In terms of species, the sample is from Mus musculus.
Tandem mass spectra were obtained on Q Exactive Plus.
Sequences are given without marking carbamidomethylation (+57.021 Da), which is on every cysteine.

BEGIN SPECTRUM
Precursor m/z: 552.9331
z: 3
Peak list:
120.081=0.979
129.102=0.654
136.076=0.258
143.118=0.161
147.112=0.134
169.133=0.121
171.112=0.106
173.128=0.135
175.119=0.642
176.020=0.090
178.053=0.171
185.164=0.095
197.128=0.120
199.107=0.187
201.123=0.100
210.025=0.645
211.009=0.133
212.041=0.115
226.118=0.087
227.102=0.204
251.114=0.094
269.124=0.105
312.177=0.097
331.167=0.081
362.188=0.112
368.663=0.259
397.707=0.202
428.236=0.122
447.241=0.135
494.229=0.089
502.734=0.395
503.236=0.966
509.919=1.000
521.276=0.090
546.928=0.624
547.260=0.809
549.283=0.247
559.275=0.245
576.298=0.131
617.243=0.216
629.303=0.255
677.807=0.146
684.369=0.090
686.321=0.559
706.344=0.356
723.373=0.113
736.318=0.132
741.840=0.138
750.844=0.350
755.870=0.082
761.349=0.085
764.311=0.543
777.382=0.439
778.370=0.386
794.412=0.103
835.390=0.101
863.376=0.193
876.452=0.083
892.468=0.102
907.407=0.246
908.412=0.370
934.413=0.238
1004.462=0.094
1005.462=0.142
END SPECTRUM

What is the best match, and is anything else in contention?
ERNCGFVAFMNRR
Est. probability: 0.99

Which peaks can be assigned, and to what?
imm F 120.081, internal VA-28 143.118, internal VA 171.112, y1 175.119, b2-17 269.124, y5(2+) 362.188, y6(2+) 397.707, y3-17 428.236, y7(2+) 447.241, y12(3+) 509.919, p-18(3+) 546.928, p-17(3+) 547.260, y9(2+) 549.283, y4-17 559.275, y4 576.298, b5 617.243, y10(2+) 629.303, y11-17(2+) 677.807, y11(2+) 686.321, y5-17 706.344, y5 723.373, a6 736.318, b12(2+) 741.840, y12-17(2+) 755.870, b6 764.311, y6-17 777.382, y6 794.412, a7 835.390, b7 863.376, y7-17 876.452, b8 934.413